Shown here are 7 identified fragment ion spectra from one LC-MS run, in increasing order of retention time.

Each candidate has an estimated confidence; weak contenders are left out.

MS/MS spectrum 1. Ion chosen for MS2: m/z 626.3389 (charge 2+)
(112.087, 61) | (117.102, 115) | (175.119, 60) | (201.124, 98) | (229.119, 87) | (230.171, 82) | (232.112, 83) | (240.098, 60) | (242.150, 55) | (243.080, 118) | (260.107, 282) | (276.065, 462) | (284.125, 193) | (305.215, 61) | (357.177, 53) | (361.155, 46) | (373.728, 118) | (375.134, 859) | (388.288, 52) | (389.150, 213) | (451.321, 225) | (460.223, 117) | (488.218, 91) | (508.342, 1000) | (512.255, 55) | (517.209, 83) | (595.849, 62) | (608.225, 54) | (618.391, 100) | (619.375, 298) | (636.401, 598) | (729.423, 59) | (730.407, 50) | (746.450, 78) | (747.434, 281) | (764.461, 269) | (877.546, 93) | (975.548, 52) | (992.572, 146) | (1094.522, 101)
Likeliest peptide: VC(cam)DLQQGK(tmtpro), 0.99
Precursor mass error: +1.5 ppm | Protein's organism: Mus musculus | Residues the ladder does not order: V1-C2
Matched peaks: 451.321 is y1 | 508.342 is y2 | 636.401 is y3 | 764.461 is y4 | 877.546 is y5 | 992.572 is y6 | 260.107 is b2 | 375.134 is b3 | 488.218 is b4 | 618.391 is y3-H2O | 619.375 is y3-NH3 | 746.450 is y4-H2O | 747.434 is y4-NH3 | 975.548 is y6-NH3 | 232.112 is a2 | 460.223 is a4 | 201.124 is DL-CO internal | 229.119 is DL internal | 242.150 is LQ internal | 276.065 is C(cam)D internal | 357.177 is DLQ internal | 389.150 is C(cam)DL internal | 517.209 is C(cam)DLQ internal | 305.215 is cleaved tag

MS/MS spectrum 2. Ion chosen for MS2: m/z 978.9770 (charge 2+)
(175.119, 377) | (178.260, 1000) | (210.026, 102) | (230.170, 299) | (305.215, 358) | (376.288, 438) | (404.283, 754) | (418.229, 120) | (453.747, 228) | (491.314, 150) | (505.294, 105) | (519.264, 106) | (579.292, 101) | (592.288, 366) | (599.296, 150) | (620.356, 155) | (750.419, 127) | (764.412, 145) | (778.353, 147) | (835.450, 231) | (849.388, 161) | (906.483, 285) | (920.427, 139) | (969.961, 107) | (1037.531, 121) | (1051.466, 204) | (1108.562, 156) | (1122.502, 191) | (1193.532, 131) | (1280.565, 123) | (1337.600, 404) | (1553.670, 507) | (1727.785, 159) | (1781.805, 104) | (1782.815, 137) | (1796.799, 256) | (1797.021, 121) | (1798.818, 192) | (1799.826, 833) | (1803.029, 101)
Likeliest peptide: (tmtpro)-VSEGSAAMAAGESMAQR, 0.99
Precursor mass error: +1.5 ppm | Protein's organism: Mus musculus | Residues the ladder does not order: G11-E12, S13-Q16
Matched peaks: 175.119 is y1 | 592.288 is y5 | 778.353 is y7 | 849.388 is y8 | 920.427 is y9 | 1051.466 is y10 | 1122.502 is y11 | 1193.532 is y12 | 1280.565 is y13 | 1337.600 is y14 | 1553.670 is y16 | 404.283 is b1 | 491.314 is b2 | 620.356 is b3 | 764.412 is b5 | 835.450 is b6 | 906.483 is b7 | 1037.531 is b8 | 1108.562 is b9 | 1782.815 is b16 | 376.288 is a1 | 969.961 is prec-H2O 2+ | 305.215 is cleaved tag

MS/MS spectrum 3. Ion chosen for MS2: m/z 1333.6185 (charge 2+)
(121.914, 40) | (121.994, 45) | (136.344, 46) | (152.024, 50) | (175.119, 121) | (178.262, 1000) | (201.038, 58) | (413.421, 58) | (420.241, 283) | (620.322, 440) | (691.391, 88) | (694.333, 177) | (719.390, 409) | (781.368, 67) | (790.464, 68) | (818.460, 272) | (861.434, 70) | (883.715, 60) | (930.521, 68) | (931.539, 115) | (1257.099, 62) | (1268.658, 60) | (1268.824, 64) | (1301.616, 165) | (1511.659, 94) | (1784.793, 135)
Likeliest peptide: (tmtpro)-DAEVVLC(cam)GGTESM(ox)SQSPYC(cam)VR with an M+1 precursor, 0.90
Protein's organism: Mus musculus | Residues the ladder does not order: A2-E3, C7-Q15, P17-V20
Matched peaks: 175.119 is y1 | 694.333 is y5 | 781.368 is y6 | 420.241 is b1 | 620.322 is b3 | 719.390 is b4 | 818.460 is b5 | 931.539 is b6 | 691.391 is a4 | 790.464 is a5

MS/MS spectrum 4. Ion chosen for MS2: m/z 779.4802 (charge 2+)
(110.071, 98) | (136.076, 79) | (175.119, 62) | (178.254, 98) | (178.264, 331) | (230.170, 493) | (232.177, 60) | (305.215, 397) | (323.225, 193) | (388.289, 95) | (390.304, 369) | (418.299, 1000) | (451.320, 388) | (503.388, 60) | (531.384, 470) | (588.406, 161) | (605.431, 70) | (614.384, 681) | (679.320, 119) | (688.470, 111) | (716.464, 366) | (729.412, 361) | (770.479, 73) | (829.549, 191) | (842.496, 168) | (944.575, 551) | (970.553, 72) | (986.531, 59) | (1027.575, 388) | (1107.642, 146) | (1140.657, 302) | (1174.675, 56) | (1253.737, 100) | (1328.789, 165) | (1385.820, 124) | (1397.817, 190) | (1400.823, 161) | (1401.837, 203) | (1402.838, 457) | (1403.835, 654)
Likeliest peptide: (tmtpro)-LIGQLDYK(tmtpro), 0.99
Precursor mass error: +2.3 ppm | Protein's organism: Mus musculus | Residues the ladder does not order: none
Matched peaks: 451.320 is y1 | 614.384 is y2 | 729.412 is y3 | 842.496 is y4 | 970.553 is y5 | 1027.575 is y6 | 1140.657 is y7 | 418.299 is b1 | 531.384 is b2 | 588.406 is b3 | 716.464 is b4 | 829.549 is b5 | 944.575 is b6 | 1107.642 is b7 | 390.304 is a1 | 503.388 is a2 | 688.470 is a4 | 770.479 is prec-H2O 2+ | 136.076 is imm. Y | 305.215 is cleaved tag

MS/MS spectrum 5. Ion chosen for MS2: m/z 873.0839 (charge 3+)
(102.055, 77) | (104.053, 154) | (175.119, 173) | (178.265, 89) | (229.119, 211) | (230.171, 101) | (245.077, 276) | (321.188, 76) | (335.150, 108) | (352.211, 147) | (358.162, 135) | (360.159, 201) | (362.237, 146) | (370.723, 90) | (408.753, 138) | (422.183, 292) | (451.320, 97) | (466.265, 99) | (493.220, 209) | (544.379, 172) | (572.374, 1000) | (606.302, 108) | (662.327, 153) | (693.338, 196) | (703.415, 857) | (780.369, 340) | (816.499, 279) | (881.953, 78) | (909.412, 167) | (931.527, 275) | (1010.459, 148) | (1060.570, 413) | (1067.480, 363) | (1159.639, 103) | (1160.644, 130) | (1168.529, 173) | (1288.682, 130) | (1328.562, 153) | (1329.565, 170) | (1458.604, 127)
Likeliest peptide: (tmtpro)-GPIMLDEVEC(cam)TGTESSLASC(cam)R with an M+1 precursor, 0.99
Protein's organism: Mus musculus | Residues the ladder does not order: P2-I3
Matched peaks: 175.119 is y1 | 335.150 is y2 | 422.183 is y3 | 493.220 is y4 | 606.302 is y5 | 693.338 is y6 | 780.369 is y7 | 909.412 is y8 | 1010.459 is y9 | 1067.480 is y10 | 1168.529 is y11 | 1328.562 is y12 | 362.237 is b1 | 572.374 is b3 | 703.415 is b4 | 816.499 is b5 | 931.527 is b6 | 1060.570 is b7 | 1159.639 is b8 | 1288.682 is b9 | 544.379 is a3 | 229.119 is LD internal | 245.077 is DE internal | 358.162 is LDE internal | 360.159 is MLD internal | 102.055 is imm. E | 104.053 is imm. M | 1160.644 is b8 isotope | 1329.565 is y12 isotope

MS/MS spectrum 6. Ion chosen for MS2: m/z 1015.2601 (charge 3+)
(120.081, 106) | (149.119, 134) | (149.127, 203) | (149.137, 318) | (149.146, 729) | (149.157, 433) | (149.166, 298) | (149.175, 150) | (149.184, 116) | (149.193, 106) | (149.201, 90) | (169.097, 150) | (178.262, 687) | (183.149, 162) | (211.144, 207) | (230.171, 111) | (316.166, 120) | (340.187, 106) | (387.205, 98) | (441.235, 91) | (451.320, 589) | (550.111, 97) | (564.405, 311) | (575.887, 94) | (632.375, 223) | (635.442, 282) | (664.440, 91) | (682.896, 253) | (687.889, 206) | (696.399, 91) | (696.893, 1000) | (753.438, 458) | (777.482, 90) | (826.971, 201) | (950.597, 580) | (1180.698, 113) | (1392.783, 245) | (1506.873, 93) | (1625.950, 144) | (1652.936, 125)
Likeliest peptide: (tmtpro)-VRELFVQSEIFPLETPAFAIK(tmtpro) with an M+1 precursor, 0.90
Protein's organism: Mus musculus | Residues the ladder does not order: V1-S8, P12-L13, E14-T15, P16-F18
Matched peaks: 451.320 is y1 | 564.405 is y2 | 635.442 is y3 | 950.597 is y6 | 1180.698 is y8 | 632.375 is b8 2+ | 1392.783 is b9 | 696.893 is b9 2+ | 753.438 is b10 2+ | 1652.936 is b11 | 826.971 is b11 2+ | 687.889 is b9-H2O 2+ | 169.097 is PA internal | 183.149 is PL-CO internal | 211.144 is PL internal | 316.166 is PAF internal | 340.187 is PLE internal | 387.205 is PAFA internal | 441.235 is PLET internal | 120.081 is imm. F

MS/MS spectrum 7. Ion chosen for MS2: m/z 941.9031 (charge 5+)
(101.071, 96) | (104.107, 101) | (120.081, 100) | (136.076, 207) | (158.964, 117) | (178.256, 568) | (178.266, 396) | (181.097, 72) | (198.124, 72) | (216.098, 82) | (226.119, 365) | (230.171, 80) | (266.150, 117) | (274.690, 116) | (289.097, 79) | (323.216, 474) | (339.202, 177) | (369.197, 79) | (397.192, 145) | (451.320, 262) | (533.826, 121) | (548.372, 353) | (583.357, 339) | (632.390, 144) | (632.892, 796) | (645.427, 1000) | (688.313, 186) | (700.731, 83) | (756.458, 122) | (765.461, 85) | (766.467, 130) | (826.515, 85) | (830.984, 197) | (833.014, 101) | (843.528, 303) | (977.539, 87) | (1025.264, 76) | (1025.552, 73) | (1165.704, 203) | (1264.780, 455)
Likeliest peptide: (tmtpro)-K(tmtpro)AEEVVPPAMYQFSQYVC(cam)QQTGLEMPQLPTPPK(tmtpro) with an M+1 precursor, 0.85; or anything else, 0.15
Protein's organism: Mus musculus | Residues the ladder does not order: K1-E4, P7-A9, Y11-L28, P29-T30
Matched peaks: 451.320 is y1 | 548.372 is y2 | 274.690 is y2 2+ | 645.427 is y3 | 323.216 is y3 2+ | 843.528 is y5 | 533.826 is b4 2+ | 1165.704 is b5 | 583.357 is b5 2+ | 1264.780 is b6 | 632.892 is b6 2+ | 765.461 is b9 2+ | 830.984 is b10 2+ | 756.458 is b9-H2O 2+ | 198.124 is PQ-CO internal | 216.098 is SQ internal | 226.119 is PQ internal | 266.150 is PPA internal | 289.097 is C(cam)Q internal | 339.202 is PQL internal | 397.192 is PPAM internal | 688.313 is PPAMYQ internal | 101.071 is imm. Q | 120.081 is imm. F | 136.076 is imm. Y

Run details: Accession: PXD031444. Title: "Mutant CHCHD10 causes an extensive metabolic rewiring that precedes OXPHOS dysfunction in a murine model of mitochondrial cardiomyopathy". The sample under study is from Mus musculus. Conditions of this sample: material: heart. Enzymatic digestion was performed using trypsin. Spectra from Orbitrap Fusion Lumos, fragmentation method HCD.